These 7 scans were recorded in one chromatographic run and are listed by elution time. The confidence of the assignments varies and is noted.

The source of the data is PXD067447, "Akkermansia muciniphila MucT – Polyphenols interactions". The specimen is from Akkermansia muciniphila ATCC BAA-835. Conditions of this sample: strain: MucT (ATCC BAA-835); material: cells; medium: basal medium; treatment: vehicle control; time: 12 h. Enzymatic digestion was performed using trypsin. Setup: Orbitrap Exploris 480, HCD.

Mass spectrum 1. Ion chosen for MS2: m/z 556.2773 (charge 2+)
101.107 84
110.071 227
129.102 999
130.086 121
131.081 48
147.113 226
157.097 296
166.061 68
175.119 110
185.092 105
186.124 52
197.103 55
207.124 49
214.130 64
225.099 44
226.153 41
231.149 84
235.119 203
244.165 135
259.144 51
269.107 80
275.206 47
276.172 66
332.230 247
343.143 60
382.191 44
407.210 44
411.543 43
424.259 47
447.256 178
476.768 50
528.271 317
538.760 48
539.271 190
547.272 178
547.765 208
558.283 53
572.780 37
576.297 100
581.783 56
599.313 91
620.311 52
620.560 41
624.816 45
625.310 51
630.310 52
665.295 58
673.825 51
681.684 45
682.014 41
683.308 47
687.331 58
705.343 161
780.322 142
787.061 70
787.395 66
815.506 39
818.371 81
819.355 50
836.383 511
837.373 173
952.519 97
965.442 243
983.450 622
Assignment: KFMEEN[Deamidated]GKK
P(correct): 99%
Not ruled out: nothing close
Modified residues: deamidation on N6
Error: +1.9 ppm
Cleavages seen: 8 of 8
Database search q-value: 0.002
Annotated peaks:
101.107 84 a1
110.071 227 ?
129.102 999 y1-18
130.086 121 y1-17
131.081 48 ?
147.113 226 y1
157.097 296 ?
166.061 68 ?
175.119 110 ?
185.092 105 ?
186.124 52 GK internal
197.103 55 ?
207.124 49 ?
214.130 64 ?
225.099 44 ?
226.153 41 ?
231.149 84 ?
235.119 203 ?
244.165 135 ?
259.144 51 b2-17
269.107 80 ?
275.206 47 y2
276.172 66 b2
332.230 247 y3
343.143 60 ?
382.191 44 ?
407.210 44 b3
411.543 43 ?
424.259 47 ?
447.256 178 y4
476.768 50 ?
528.271 317 ?
538.760 48 ?
539.271 190 ?
547.272 178 prec-18^2+
547.765 208 prec-17^2+
558.283 53 y5-18
572.780 37 ?
576.297 100 y5
581.783 56 ?
599.313 91 ?
620.311 52 ?
620.560 41 ?
624.816 45 ?
625.310 51 ?
630.310 52 ?
665.295 58 b5
673.825 51 ?
681.684 45 ?
682.014 41 ?
683.308 47 ?
687.331 58 y6-18
705.343 161 y6
780.322 142 b6
787.061 70 ?
787.395 66 ?
815.506 39 ?
818.371 81 y7-18
819.355 50 y7-17
836.383 511 y7
837.373 173 ?
952.519 97 ?
965.442 243 b8
983.450 622 y8

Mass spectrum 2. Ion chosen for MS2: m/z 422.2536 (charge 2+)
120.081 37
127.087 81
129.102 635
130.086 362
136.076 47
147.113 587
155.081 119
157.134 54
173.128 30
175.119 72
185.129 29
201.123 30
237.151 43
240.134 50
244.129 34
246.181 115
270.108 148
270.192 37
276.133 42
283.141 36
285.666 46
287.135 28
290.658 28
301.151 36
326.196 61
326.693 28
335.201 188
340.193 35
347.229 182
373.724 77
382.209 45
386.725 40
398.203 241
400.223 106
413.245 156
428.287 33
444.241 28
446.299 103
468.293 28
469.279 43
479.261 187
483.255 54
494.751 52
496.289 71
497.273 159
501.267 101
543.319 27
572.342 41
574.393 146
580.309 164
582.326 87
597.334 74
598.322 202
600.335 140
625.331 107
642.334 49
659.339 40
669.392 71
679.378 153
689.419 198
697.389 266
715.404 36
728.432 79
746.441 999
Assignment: PGDKVTVK
P(correct): 99%
Not ruled out: nothing close
Modified residues: none
Error: +7.7 ppm
Cleavages seen: 7 of 7
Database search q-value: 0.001
Annotated peaks:
120.081 37 ?
127.087 81 a2
129.102 635 y1-18
130.086 362 y1-17
136.076 47 ?
147.113 587 y1
155.081 119 b2
157.134 54 ?
173.128 30 VT-28 internal
175.119 72 ?
185.129 29 ?
201.123 30 VT internal
237.151 43 ?
240.134 50 b5-18^2+
244.129 34 DK internal
246.181 115 y2
270.108 148 b3
270.192 37 ?
276.133 42 ?
283.141 36 ?
285.666 46 ?
287.135 28 ?
290.658 28 b6-18^2+
301.151 36 GDK internal
326.196 61 ?
326.693 28 ?
335.201 188 ?
340.193 35 b7-18^2+
347.229 182 y3
373.724 77 y7^2+
382.209 45 ?
386.725 40 ?
398.203 241 b4
400.223 106 ?
413.245 156 prec-18^2+
428.287 33 y4-18
444.241 28 ?
446.299 103 y4
468.293 28 ?
469.279 43 a5
479.261 187 b5-18
483.255 54 ?
494.751 52 ?
496.289 71 ?
497.273 159 b5
501.267 101 ?
543.319 27 ?
572.342 41 ?
574.393 146 y5
580.309 164 b6-18
582.326 87 ?
597.334 74 ?
598.322 202 b6
600.335 140 ?
625.331 107 ?
642.334 49 ?
659.339 40 ?
669.392 71 a7
679.378 153 b7-18
689.419 198 y6
697.389 266 b7
715.404 36 ?
728.432 79 y7-18
746.441 999 y7

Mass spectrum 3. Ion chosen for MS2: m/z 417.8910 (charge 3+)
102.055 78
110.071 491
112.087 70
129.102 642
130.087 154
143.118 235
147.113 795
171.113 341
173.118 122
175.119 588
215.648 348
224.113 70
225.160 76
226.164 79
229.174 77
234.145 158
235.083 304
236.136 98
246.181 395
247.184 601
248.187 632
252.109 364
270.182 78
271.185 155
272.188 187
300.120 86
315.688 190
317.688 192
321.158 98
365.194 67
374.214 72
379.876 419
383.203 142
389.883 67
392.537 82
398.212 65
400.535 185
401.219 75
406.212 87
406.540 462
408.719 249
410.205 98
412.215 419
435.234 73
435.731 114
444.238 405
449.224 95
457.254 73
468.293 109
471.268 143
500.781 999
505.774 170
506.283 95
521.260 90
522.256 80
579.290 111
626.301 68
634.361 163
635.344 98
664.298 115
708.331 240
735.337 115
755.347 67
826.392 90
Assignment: NHLQEAEVRR
P(correct): 98%
Not ruled out: nothing close
Modified residues: none
Error: +2.5 ppm
Cleavages seen: 6 of 9
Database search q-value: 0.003
Annotated peaks:
102.055 78 Imm-E
110.071 491 Imm-H
112.087 70 Imm-R-17
129.102 642 ?
130.087 154 ?
143.118 235 ?
147.113 795 ?
171.113 341 ?
173.118 122 ?
175.119 588 y1
215.648 348 y3^2+
224.113 70 a2
225.160 76 ?
226.164 79 ?
229.174 77 ?
234.145 158 ?
235.083 304 b2-17
236.136 98 ?
246.181 395 ?
247.184 601 ?
248.187 632 ?
252.109 364 b2
270.182 78 ?
271.185 155 ?
272.188 187 ?
300.120 86 ?
315.688 190 y5^2+
317.688 192 ?
321.158 98 ?
365.194 67 b3
374.214 72 ?
379.876 419 y9^3+
383.203 142 ?
389.883 67 ?
392.537 82 ?
398.212 65 ?
400.535 185 ?
401.219 75 ?
406.212 87 ?
406.540 462 ?
408.719 249 ?
410.205 98 ?
412.215 419 prec-17^3+
435.234 73 y7-18^2+
435.731 114 ?
444.238 405 y7^2+
449.224 95 ?
457.254 73 ?
468.293 109 ?
471.268 143 ?
500.781 999 y8^2+
505.774 170 ?
506.283 95 ?
521.260 90 ?
522.256 80 ?
579.290 111 ?
626.301 68 ?
634.361 163 ?
635.344 98 ?
664.298 115 ?
708.331 240 ?
735.337 115 ?
755.347 67 ?
826.392 90 ?

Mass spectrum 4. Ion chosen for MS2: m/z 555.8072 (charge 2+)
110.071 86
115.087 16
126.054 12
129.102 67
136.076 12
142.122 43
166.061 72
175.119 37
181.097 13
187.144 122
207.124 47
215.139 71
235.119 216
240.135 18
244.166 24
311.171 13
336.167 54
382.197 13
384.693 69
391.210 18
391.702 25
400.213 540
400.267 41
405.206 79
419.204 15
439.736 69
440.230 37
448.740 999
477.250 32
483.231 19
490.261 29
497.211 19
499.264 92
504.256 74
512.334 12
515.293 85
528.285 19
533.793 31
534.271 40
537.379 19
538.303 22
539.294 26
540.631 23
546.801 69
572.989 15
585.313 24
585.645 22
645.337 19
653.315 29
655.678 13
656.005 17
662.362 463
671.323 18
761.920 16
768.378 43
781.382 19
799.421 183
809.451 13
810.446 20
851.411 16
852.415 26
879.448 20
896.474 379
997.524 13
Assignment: ITPHFDKPR
P(correct): 70%
Not ruled out: ITPHFDRPK, 20%
Annotated peaks for the first candidate:
110.071 86 Imm-H
115.087 16 ?
126.054 12 ?
129.102 67 ?
136.076 12 ?
142.122 43 ?
166.061 72 ?
175.119 37 y1
181.097 13 ?
187.144 122 a2
207.124 47 PH-28 internal
215.139 71 b2
235.119 216 PH internal
240.135 18 ?
244.166 24 ?
311.171 13 ?
336.167 54 TPH internal
382.197 13 ?
384.693 69 ?
391.210 18 y6-18^2+
391.702 25 y6-17^2+
400.213 540 y6^2+
400.267 41 y3
405.206 79 ?
419.204 15 ?
439.736 69 y7-18^2+
440.230 37 y7-17^2+
448.740 999 y7^2+
477.250 32 ?
483.231 19 TPHF internal
490.261 29 y8-18^2+
497.211 19 PHFD internal
499.264 92 y8^2+
504.256 74 ?
512.334 12 ?
515.293 85 y4
528.285 19 ?
533.793 31 ?
534.271 40 ?
537.379 19 ?
538.303 22 ?
539.294 26 ?
540.631 23 ?
546.801 69 prec-18^2+
572.989 15 ?
585.313 24 ?
585.645 22 ?
645.337 19 y5-17
653.315 29 ?
655.678 13 ?
656.005 17 ?
662.362 463 y5
671.323 18 ?
761.920 16 ?
768.378 43 ?
781.382 19 ?
799.421 183 y6
809.451 13 ?
810.446 20 ?
851.411 16 ?
852.415 26 ?
879.448 20 y7-17
896.474 379 y7
997.524 13 y8

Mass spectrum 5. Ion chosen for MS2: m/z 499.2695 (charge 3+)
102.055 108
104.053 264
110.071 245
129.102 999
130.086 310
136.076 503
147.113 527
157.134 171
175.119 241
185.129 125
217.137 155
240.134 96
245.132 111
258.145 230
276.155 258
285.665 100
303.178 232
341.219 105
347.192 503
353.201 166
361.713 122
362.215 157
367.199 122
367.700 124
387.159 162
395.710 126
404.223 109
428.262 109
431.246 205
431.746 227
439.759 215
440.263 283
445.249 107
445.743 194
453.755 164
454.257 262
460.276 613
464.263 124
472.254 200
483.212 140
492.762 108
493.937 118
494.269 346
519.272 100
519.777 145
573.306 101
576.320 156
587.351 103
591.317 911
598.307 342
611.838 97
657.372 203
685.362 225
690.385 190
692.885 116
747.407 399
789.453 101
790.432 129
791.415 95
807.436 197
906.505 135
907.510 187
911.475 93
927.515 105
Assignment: EILYMIGLLC[Propionamide]EK
P(correct): 30%
Not ruled out: nothing close
Annotated peaks:
102.055 108 a1
104.053 264 Imm-M
110.071 245 ?
129.102 999 y1-18
130.086 310 y1-17
136.076 503 Imm-Y
147.113 527 y1
157.134 171 ?
175.119 241 ?
185.129 125 ?
217.137 155 ?
240.134 96 ?
245.132 111 ?
258.145 230 y2-18
276.155 258 y2
285.665 100 ?
303.178 232 ?
341.219 105 ?
347.192 503 ?
353.201 166 ?
361.713 122 ?
362.215 157 ?
367.199 122 y6^2+
367.700 124 ?
387.159 162 ?
395.710 126 ?
404.223 109 ?
428.262 109 ?
431.246 205 ?
431.746 227 ?
439.759 215 ?
440.263 283 ?
445.249 107 ?
445.743 194 ?
453.755 164 ?
454.257 262 ?
460.276 613 ?
464.263 124 ?
472.254 200 ?
483.212 140 ?
492.762 108 ?
493.937 118 ?
494.269 346 ?
519.272 100 b4
519.777 145 ?
573.306 101 ?
576.320 156 ?
587.351 103 ?
591.317 911 ?
598.307 342 ?
611.838 97 ?
657.372 203 ?
685.362 225 ?
690.385 190 ?
692.885 116 ?
747.407 399 ?
789.453 101 ?
790.432 129 ?
791.415 95 ?
807.436 197 ?
906.505 135 ?
907.510 187 ?
911.475 93 ?
927.515 105 ?

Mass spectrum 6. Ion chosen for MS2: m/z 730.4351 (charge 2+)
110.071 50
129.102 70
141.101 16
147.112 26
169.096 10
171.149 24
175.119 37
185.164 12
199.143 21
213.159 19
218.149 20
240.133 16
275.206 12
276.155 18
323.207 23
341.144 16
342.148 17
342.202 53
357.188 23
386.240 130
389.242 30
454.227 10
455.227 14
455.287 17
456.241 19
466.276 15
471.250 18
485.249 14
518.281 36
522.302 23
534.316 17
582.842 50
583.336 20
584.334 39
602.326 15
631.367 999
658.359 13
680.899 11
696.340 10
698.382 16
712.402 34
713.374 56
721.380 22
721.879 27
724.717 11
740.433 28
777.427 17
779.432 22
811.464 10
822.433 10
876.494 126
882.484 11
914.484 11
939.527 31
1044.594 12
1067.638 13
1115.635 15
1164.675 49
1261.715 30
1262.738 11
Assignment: VVPPKGAAPSAVPAAK
P(correct): 99%
Not ruled out: nothing close
Modified residues: none
Error: -0.1 ppm
Cleavages seen: 10 of 15
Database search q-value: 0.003
Annotated peaks:
110.071 50 ?
129.102 70 y1-18
141.101 16 AP-28 internal
147.112 26 y1
169.096 10 AP internal
171.149 24 a2
175.119 37 ?
185.164 12 ?
199.143 21 b2
213.159 19 ?
218.149 20 y2
240.133 16 AAP internal
275.206 12 ?
276.155 18 ?
323.207 23 PPK internal
341.144 16 ?
342.148 17 ?
342.202 53 ?
357.188 23 ?
386.240 130 y4
389.242 30 ?
454.227 10 ?
455.227 14 ?
455.287 17 ?
456.241 19 ?
466.276 15 ?
471.250 18 ?
485.249 14 ?
518.281 36 ?
522.302 23 PPKGAA internal
534.316 17 y12^2+
582.842 50 y13^2+
583.336 20 ?
584.334 39 ?
602.326 15 ?
631.367 999 y14^2+
658.359 13 ?
680.899 11 y15^2+
696.340 10 ?
698.382 16 ?
712.402 34 ?
713.374 56 ?
721.380 22 ?
721.879 27 ?
724.717 11 ?
740.433 28 y8
777.427 17 ?
779.432 22 ?
811.464 10 y9
822.433 10 ?
876.494 126 ?
882.484 11 ?
914.484 11 ?
939.527 31 y11
1044.594 12 ?
1067.638 13 y12
1115.635 15 ?
1164.675 49 y13
1261.715 30 y14
1262.738 11 ?

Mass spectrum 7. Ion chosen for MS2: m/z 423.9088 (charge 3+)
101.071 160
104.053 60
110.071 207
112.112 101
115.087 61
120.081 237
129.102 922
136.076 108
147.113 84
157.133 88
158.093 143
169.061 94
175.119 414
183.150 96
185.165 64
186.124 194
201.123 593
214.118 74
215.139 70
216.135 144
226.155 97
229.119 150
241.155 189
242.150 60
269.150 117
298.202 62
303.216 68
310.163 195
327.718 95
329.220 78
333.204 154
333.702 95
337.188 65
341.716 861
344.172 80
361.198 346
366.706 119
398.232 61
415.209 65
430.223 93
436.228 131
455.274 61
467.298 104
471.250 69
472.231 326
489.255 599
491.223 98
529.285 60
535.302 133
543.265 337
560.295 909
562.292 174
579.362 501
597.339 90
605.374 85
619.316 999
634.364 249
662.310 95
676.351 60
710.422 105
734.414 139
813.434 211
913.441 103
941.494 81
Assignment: SKIQGT[Dehydrated]LAQWR
P(correct): 85%
Not ruled out: nothing close
Modified residues: dehydration on T6
Error: +4.4 ppm
Cleavages seen: 8 of 10
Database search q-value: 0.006
Annotated peaks:
101.071 160 Imm-Q
104.053 60 ?
110.071 207 ?
112.112 101 ?
115.087 61 ?
120.081 237 ?
129.102 922 ?
136.076 108 ?
147.113 84 ?
157.133 88 ?
158.093 143 y1-17
169.061 94 ?
175.119 414 y1
183.150 96 ?
185.165 64 ?
186.124 194 ?
201.123 593 ?
214.118 74 ?
215.139 70 ?
216.135 144 b2
226.155 97 ?
229.119 150 ?
241.155 189 ?
242.150 60 ?
269.150 117 ?
298.202 62 ?
303.216 68 ?
310.163 195 ?
327.718 95 ?
329.220 78 b3
333.204 154 ?
333.702 95 ?
337.188 65 y5^2+
341.716 861 ?
344.172 80 y2-17
361.198 346 y2
366.706 119 ?
398.232 61 ?
415.209 65 ?
430.223 93 ?
436.228 131 ?
455.274 61 ?
467.298 104 ?
471.250 69 y8^2+
472.231 326 y3-17
489.255 599 y3
491.223 98 ?
529.285 60 ?
535.302 133 ?
543.265 337 y4-17
560.295 909 y4
562.292 174 ?
579.362 501 ?
597.339 90 b6
605.374 85 ?
619.316 999 ?
634.364 249 ?
662.310 95 ?
676.351 60 ?
710.422 105 b7
734.414 139 ?
813.434 211 y7
913.441 103 ?
941.494 81 y8